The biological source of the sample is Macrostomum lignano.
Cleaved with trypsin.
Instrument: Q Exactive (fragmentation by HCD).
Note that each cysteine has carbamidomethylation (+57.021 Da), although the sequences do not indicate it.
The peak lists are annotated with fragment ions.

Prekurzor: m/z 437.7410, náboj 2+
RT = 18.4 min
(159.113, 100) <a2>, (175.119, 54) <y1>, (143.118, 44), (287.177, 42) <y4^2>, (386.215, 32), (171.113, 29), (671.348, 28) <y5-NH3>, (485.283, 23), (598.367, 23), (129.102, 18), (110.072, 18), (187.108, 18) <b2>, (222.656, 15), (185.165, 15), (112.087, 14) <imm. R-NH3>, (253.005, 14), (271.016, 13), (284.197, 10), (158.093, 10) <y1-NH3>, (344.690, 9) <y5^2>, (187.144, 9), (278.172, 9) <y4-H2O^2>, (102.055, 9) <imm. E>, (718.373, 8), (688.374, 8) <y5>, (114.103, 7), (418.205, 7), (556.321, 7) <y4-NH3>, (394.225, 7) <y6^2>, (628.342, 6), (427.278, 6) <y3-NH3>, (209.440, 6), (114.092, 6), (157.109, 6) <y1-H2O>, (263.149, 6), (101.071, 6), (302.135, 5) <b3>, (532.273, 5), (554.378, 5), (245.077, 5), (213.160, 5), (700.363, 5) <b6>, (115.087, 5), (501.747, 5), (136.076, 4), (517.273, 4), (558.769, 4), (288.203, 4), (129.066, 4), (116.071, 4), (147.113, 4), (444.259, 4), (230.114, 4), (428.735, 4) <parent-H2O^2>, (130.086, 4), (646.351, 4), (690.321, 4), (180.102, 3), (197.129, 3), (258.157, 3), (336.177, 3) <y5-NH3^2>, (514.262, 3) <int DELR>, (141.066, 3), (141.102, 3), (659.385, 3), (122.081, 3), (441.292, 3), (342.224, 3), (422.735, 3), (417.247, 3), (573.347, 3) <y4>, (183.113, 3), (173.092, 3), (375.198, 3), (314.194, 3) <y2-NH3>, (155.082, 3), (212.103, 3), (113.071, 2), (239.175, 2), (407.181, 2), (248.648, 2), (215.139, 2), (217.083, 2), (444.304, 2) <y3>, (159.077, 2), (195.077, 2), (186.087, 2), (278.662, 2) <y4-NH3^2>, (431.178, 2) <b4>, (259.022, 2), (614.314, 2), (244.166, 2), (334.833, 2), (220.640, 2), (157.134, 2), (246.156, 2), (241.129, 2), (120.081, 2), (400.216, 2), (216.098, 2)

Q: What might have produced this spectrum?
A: SVDELRR
Confidence in the match: high, 95%
Also possible: none

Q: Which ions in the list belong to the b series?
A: b2, b3, b4 and b6.